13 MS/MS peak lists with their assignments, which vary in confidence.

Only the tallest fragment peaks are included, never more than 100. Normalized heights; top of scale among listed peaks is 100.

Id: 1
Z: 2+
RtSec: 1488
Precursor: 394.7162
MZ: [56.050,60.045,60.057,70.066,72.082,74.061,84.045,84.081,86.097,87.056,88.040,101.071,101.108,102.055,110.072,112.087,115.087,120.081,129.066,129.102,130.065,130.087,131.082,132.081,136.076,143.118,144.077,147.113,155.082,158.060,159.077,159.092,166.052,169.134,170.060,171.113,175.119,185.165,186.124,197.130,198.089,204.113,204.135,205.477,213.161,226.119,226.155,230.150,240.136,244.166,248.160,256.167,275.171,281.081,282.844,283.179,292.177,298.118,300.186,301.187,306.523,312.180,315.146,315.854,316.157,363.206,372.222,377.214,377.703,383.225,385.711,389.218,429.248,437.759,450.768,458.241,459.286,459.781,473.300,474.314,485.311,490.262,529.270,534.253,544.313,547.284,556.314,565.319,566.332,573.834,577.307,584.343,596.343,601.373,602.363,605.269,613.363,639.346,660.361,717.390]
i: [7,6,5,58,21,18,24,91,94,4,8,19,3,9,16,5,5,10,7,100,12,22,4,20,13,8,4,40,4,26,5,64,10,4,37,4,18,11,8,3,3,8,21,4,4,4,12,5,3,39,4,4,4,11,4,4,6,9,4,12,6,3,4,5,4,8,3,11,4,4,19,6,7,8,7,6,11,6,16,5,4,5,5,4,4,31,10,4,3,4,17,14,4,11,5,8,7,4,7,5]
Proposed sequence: AGLGTGGQK (fairly confident, 95%)
Fragment assignments: immonium T (74.061); immonium Q-NH3 (84.045); immonium K-NH3 (84.081); immonium L/I (86.097); a2+ (101.071); immonium K (101.108); b2+ (129.066); y1-H2O+ (129.102); y1-NH3+ (130.087); y1+ (147.113); y2+ (275.171); prec-H2O++ (385.711); y4+ (389.218); y5+ (490.262); y6-H2O+ (529.270); y6+ (547.284); y8+ (717.390)

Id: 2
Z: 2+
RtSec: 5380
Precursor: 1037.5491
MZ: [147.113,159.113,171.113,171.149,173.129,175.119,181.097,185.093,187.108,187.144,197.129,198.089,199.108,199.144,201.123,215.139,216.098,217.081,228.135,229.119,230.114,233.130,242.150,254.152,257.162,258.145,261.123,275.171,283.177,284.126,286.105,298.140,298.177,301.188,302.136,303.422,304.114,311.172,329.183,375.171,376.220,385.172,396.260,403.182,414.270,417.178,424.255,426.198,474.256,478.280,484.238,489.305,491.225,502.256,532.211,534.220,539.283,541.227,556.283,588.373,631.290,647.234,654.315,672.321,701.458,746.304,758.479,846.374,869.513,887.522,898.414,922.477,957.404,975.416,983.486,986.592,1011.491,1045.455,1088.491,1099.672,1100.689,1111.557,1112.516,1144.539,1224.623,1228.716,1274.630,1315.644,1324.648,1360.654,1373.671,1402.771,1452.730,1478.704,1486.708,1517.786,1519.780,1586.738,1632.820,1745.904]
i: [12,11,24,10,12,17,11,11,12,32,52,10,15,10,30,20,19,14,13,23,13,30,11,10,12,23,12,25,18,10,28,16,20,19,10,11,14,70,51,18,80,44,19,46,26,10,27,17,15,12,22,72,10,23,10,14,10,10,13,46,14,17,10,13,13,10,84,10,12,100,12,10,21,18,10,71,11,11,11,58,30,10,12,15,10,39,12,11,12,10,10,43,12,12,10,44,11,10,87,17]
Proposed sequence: not identified

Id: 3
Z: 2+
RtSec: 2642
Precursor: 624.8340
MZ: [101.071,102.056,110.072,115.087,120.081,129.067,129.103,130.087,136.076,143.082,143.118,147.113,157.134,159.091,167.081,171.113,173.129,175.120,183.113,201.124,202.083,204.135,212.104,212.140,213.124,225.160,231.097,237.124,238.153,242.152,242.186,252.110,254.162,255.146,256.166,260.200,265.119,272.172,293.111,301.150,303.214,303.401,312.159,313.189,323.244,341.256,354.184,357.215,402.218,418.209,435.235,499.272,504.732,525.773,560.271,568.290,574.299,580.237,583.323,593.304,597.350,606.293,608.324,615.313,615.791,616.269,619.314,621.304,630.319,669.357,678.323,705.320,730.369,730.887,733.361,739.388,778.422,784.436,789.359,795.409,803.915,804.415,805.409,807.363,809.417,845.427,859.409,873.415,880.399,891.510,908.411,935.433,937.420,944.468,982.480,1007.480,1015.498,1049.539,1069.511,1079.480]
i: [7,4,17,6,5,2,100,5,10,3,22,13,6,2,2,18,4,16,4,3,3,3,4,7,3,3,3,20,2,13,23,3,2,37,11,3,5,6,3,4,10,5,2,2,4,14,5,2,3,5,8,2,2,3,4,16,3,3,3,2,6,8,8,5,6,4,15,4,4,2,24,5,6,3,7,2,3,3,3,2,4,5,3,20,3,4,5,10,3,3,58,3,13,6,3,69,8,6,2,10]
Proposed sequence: LKVTEGGEPYR (fairly confident, 95%)
Fragment assignments: immonium E (102.056); immonium Y (136.076); y1+ (175.120); b2-NH3+ (225.160); b2+ (242.186); b3-H2O+ (323.244); b3+ (341.256); y3-NH3+ (418.209); y3+ (435.235); y10++ (568.290); y5+ (621.304); y6+ (678.323); y7-H2O+ (789.359); y7+ (807.363); y8+ (908.411); y9+ (1007.480)

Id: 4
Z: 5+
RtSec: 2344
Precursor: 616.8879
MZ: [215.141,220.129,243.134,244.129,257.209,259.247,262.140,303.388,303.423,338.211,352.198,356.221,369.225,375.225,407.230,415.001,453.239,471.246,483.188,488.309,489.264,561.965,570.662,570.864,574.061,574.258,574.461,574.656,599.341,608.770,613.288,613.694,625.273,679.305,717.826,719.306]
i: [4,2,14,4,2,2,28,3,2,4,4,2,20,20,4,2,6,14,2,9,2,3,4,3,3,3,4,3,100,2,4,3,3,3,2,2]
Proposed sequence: TLHTEDTDHQHTASHGEEEALKEDPPR (tentative, 60%)
Fragment assignments: b2+ (215.141); b3+ (352.198); y3+ (369.225); b4+ (453.239); y25^5 (574.061); y25^5 isotope (574.258); y25^5 2nd isotope (574.461); y5+ (613.288); b6-H2O+ (679.305); b19+++ (719.306)

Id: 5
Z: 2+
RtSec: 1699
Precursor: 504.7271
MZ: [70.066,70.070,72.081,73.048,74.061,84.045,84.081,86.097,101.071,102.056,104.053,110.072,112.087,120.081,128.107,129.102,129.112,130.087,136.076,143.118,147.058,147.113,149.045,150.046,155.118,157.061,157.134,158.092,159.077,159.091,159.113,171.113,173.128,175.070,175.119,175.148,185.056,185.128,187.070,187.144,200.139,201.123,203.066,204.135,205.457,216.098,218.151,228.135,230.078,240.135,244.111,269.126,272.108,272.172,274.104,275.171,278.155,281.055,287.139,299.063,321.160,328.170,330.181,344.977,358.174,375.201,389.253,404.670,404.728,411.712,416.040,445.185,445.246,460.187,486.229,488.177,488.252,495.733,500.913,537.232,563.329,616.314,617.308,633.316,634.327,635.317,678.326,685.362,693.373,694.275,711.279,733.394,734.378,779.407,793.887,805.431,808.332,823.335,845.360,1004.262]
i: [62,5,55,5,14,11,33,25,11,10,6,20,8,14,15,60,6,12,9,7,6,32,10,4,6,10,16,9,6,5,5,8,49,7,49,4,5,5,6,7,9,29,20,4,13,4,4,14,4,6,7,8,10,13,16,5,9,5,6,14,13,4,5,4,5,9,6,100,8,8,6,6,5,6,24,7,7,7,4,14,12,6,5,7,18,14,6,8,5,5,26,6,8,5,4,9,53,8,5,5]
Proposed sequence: unassigned

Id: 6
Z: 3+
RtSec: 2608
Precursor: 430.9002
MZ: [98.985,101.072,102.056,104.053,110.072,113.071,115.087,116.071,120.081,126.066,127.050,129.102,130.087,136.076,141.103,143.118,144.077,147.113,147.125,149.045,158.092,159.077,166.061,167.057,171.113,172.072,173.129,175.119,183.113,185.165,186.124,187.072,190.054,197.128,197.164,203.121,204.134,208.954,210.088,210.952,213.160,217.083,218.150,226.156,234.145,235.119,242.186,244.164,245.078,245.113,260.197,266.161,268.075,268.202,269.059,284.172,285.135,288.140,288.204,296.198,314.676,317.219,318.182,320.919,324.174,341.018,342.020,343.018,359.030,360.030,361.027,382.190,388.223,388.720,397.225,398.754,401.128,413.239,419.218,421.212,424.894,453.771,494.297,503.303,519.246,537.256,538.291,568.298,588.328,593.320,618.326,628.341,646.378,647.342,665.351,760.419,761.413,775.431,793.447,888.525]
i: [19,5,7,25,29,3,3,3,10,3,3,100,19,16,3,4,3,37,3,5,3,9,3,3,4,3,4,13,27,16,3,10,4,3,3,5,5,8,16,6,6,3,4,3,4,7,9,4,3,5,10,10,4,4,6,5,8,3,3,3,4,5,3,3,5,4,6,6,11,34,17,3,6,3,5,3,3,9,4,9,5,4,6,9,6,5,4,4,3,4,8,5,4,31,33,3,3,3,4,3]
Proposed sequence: no confident match

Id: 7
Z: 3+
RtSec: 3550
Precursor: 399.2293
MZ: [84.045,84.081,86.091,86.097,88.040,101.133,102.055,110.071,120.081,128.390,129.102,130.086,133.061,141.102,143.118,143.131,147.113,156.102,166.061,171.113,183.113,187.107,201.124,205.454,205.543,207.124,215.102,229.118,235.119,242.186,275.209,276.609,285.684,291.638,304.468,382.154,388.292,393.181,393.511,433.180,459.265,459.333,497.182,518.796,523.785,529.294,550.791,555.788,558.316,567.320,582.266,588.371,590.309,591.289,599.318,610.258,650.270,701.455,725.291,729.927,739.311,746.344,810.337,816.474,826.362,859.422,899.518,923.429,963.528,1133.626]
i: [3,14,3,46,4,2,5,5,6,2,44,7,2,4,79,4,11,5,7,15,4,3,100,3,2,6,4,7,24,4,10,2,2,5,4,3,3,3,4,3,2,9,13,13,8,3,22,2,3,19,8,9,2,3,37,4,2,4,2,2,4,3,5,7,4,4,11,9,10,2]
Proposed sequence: unassigned

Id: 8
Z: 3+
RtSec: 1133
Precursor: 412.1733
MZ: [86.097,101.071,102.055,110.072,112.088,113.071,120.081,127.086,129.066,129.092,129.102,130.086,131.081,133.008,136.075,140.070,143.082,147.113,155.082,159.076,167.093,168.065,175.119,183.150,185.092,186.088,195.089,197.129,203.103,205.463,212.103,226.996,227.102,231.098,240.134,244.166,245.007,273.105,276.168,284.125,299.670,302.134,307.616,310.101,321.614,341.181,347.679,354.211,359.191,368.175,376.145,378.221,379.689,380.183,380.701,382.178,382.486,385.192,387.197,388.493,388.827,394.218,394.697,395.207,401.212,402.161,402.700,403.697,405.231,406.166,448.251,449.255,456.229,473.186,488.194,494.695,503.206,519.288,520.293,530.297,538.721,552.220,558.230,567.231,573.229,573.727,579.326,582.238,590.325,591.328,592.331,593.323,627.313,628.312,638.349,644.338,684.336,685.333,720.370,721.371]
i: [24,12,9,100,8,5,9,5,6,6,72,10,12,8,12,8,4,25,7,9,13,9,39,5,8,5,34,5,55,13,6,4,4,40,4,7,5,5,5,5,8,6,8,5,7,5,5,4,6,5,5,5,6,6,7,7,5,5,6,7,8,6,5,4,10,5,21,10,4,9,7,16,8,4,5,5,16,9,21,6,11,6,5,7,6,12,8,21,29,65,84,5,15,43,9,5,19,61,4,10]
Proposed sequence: no reliable match

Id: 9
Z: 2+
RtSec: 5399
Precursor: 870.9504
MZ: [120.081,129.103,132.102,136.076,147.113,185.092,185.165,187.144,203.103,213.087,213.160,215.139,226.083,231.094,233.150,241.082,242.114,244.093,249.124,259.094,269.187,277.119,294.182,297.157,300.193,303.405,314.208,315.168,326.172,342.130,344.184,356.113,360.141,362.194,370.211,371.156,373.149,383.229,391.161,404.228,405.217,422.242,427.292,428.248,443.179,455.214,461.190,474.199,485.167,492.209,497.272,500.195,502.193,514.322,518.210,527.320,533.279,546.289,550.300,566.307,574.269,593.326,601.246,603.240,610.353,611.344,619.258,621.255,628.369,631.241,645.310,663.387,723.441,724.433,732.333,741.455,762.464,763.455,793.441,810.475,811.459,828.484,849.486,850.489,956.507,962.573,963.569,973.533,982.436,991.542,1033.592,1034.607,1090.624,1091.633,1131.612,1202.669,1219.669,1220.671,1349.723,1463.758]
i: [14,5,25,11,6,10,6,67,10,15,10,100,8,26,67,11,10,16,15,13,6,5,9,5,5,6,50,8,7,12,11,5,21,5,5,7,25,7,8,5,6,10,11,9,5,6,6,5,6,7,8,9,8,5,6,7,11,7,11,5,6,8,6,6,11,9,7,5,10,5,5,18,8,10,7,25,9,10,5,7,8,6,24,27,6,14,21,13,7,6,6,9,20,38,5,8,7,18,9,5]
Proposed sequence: unidentified

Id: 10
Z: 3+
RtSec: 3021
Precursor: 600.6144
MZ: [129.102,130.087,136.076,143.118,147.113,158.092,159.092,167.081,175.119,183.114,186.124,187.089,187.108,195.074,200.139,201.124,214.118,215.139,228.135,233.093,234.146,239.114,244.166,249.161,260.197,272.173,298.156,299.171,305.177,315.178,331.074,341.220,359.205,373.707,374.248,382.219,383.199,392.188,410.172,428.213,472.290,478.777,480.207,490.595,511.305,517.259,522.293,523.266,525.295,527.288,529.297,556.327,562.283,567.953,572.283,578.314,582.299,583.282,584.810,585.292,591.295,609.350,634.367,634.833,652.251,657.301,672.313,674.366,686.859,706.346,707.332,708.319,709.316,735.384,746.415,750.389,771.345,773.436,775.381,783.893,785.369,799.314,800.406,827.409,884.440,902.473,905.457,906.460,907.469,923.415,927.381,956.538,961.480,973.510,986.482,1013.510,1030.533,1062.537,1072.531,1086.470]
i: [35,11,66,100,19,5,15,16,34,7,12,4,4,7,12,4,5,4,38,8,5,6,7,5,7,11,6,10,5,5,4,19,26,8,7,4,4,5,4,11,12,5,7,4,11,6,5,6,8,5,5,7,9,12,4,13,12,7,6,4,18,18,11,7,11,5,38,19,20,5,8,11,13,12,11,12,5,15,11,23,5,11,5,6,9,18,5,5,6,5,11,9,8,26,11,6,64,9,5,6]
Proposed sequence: unknown

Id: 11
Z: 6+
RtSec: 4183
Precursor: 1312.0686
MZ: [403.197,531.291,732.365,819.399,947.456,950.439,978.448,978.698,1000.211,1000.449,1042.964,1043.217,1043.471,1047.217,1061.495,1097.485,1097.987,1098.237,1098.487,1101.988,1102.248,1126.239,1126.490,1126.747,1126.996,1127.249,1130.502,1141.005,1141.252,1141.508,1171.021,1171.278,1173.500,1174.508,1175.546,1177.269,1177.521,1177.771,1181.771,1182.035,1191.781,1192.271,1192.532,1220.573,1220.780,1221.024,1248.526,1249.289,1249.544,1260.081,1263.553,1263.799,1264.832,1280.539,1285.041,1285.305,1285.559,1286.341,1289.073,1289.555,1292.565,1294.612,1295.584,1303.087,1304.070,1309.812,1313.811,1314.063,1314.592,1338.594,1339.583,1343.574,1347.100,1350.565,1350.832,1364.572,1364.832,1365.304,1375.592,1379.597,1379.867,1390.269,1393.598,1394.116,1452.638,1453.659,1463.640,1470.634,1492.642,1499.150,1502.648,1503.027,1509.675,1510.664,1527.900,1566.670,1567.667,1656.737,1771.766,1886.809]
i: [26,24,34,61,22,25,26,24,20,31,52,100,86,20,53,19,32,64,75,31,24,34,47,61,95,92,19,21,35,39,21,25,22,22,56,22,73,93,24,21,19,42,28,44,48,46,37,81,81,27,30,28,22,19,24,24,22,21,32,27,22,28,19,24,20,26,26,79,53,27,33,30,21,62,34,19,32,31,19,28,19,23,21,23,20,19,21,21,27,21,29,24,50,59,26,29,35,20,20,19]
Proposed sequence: not identified

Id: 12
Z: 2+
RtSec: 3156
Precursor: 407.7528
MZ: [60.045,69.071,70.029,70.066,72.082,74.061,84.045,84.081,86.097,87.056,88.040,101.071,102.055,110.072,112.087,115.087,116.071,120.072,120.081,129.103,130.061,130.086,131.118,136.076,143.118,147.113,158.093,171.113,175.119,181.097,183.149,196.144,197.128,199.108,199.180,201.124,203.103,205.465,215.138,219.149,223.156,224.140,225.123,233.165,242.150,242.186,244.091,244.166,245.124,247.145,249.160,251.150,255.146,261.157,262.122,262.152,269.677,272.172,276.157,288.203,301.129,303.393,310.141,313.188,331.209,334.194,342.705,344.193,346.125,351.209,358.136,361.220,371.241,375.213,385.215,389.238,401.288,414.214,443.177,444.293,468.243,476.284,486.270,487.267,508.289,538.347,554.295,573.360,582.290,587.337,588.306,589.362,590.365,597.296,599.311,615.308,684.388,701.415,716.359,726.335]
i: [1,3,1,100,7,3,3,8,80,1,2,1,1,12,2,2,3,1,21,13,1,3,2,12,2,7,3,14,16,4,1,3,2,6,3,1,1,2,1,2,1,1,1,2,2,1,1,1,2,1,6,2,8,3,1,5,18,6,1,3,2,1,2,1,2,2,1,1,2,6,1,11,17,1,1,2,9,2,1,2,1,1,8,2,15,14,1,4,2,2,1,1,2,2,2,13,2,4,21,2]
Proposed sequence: LQALLEK (leaning, 75%)
Fragment assignments: immonium E-H2O (84.045); immonium K-NH3 (84.081); immonium L/I (86.097); immonium Q (101.071); immonium E (102.055); y1-H2O+ (129.103); y1-NH3+ (130.086); y1+ (147.113); b2-H2O+ (224.140); b2-NH3+ (225.123); b2+ (242.150); y2+ (276.157); b3+ (313.188); y6-NH3++ (342.705); y6++ (351.209); y3+ (389.238); y5+ (573.360); y6-NH3+ (684.388); y6+ (701.415)

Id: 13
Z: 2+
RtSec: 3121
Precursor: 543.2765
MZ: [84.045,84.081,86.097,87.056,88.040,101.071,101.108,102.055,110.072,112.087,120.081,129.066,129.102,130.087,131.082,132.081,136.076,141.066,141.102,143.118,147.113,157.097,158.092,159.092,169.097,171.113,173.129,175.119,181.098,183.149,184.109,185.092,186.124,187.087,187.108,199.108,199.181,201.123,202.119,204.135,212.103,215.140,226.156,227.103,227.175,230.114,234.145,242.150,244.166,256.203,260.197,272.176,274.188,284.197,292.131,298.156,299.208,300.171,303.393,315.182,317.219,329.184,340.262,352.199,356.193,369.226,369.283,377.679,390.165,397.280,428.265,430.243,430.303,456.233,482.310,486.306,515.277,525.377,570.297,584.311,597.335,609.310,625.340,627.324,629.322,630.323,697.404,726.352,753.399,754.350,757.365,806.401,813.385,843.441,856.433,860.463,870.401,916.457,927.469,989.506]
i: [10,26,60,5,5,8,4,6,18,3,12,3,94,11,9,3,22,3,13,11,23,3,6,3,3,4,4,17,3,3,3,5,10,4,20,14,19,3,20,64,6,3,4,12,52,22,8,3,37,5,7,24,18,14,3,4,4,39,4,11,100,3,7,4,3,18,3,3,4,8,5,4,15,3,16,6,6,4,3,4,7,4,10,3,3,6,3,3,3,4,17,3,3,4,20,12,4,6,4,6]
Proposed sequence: unidentified

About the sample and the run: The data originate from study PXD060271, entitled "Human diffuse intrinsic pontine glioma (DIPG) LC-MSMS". The sample originates from Homo sapiens. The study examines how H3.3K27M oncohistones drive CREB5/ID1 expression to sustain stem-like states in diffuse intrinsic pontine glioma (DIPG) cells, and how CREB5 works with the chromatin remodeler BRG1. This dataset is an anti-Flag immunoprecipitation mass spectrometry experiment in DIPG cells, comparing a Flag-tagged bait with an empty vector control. Recorded for this sample: material: cells; extract: anti-Flag immunoprecipitation. The digestion used trypsin. The fragmentation method was HCD, and the measurements were made on Q Exactive HF.